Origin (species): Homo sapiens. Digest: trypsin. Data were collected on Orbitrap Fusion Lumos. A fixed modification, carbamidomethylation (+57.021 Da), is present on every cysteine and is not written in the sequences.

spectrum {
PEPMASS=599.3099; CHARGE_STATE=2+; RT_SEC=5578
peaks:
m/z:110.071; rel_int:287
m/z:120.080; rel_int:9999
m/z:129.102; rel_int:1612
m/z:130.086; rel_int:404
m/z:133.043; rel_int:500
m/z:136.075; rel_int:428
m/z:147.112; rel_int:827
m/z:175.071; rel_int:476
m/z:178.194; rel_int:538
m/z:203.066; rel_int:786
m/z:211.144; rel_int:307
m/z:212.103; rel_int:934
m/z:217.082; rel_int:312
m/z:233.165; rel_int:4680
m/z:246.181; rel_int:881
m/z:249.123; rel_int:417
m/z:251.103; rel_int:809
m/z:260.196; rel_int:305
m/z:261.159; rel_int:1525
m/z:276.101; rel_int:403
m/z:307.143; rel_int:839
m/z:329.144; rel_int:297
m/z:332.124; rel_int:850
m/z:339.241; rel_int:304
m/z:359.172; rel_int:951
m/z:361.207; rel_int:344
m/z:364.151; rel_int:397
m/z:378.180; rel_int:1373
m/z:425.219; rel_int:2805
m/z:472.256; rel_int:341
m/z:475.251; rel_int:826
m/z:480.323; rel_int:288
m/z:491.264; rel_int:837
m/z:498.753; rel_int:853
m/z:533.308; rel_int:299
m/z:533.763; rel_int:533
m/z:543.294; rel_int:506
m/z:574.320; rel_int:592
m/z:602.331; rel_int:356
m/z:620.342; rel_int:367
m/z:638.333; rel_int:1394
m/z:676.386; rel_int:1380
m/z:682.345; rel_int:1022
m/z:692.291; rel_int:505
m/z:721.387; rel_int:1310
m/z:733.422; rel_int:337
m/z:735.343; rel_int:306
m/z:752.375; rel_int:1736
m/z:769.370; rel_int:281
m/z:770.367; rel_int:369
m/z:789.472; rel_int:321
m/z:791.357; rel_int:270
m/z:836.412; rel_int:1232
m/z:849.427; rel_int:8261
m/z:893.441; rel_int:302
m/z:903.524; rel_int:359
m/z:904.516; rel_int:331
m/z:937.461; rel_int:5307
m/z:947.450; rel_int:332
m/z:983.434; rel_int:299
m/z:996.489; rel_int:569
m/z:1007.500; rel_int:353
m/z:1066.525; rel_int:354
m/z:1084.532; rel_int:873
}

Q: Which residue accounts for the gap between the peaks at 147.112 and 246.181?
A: With a residue mass of 99.068, valine (V) matches the gap of 99.069.

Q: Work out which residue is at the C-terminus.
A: K = lysine.

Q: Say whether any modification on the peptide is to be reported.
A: No.

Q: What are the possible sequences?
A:
1) LFTDFVNDVK (99%)

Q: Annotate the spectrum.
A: imm(F) 120.08, y1-H2O 129.10, y1-NH3 130.09, y1 147.11, internal-TD 217.08, a2 233.17, y2 246.18, internal-FT 249.12, b2 261.16, internal-VND 329.14, y3 361.21, internal-FTD 364.15, y4 475.25, y9-H2O++ 533.76, y5 574.32, y6 721.39, y7 836.41, y8 937.46, y9-H2O 1066.53, y9 1084.53
Likely interfering peptide: DSFPNFLACK/2 at m/z 599.78, with b2 203.07, y2 307.14, y3 378.18, y4 491.26, y5 638.33, y6 752.38, y7 849.43, y8 996.49